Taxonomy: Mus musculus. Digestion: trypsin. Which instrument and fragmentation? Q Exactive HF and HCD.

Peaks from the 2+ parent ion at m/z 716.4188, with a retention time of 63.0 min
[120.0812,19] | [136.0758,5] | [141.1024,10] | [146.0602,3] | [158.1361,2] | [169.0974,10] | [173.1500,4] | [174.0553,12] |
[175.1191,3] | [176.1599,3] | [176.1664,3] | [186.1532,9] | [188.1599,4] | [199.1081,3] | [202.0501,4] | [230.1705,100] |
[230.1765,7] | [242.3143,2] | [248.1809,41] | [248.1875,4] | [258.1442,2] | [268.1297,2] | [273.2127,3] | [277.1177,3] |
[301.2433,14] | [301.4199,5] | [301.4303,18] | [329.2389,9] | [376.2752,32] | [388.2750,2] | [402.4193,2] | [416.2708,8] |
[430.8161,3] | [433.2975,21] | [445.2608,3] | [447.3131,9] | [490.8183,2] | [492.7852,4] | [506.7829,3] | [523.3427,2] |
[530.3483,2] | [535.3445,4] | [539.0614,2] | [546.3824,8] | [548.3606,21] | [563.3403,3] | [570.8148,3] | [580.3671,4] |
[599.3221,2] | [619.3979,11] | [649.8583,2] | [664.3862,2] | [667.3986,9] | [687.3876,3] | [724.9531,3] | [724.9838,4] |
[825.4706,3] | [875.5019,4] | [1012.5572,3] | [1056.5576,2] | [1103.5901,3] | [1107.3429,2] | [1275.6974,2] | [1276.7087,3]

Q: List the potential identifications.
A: [+229.1629]-VSFTTSFGK[+229.1629]
Certainty: very strong, 99%

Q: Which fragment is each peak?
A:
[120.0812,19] imm F | [136.0758,5] unknown | [141.1024,10] unknown | [146.0602,3] unknown | [158.1361,2] unknown | [169.0974,10] unknown | [173.1500,4] unknown | [174.0553,12] unknown |
[175.1191,3] unknown | [176.1599,3] unknown | [176.1664,3] unknown | [186.1532,9] unknown | [188.1599,4] unknown | [199.1081,3] unknown | [202.0501,4] unknown | [230.1705,100] tag ion |
[230.1765,7] unknown | [242.3143,2] unknown | [248.1809,41] unknown | [248.1875,4] unknown | [258.1442,2] unknown | [268.1297,2] unknown | [273.2127,3] unknown | [277.1177,3] unknown |
[301.2433,14] a1 | [301.4199,5] unknown | [301.4303,18] unknown | [329.2389,9] b1 | [376.2752,32] y1 | [388.2750,2] a2 | [402.4193,2] unknown | [416.2708,8] b2 |
[430.8161,3] unknown | [433.2975,21] y2 | [445.2608,3] unknown | [447.3131,9] unknown | [490.8183,2] unknown | [492.7852,4] unknown | [506.7829,3] unknown | [523.3427,2] unknown |
[530.3483,2] unknown | [535.3445,4] a3 | [539.0614,2] unknown | [546.3824,8] unknown | [548.3606,21] unknown | [563.3403,3] b3 | [570.8148,3] unknown | [580.3671,4] y3 |
[599.3221,2] unknown | [619.3979,11] unknown | [649.8583,2] unknown | [664.3862,2] b4 | [667.3986,9] y4 | [687.3876,3] unknown | [724.9531,3] unknown | [724.9838,4] unknown |
[825.4706,3] unknown | [875.5019,4] unknown | [1012.5572,3] unknown | [1056.5576,2] b8 | [1103.5901,3] y8 | [1107.3429,2] unknown | [1275.6974,2] unknown | [1276.7087,3] unknown

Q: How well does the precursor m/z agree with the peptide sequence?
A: theoretical_mz=716.4160; error=+3.9 ppm.